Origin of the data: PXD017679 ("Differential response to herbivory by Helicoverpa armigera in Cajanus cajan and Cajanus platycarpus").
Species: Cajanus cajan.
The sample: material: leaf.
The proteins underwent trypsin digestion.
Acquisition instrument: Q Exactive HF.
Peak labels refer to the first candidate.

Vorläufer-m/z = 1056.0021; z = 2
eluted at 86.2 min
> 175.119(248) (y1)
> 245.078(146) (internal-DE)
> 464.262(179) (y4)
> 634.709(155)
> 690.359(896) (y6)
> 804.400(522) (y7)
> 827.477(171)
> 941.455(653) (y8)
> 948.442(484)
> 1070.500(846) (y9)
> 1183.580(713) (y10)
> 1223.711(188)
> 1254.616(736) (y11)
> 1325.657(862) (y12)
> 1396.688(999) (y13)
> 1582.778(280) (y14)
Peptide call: GIDENWAAALEHNPEAFAR (confidence 99%)
Mods: none | Molecular formula: C93H135N27O30 | Calculated monoisotopic mass: 2109.9868 Da | Precursor mass error: +1.3 ppm | Backbone bonds with an ion: 11 of 18 | Species: Cajanus cajan | Order not shown by the fragments: G1-N5, P14-E15, A16-A18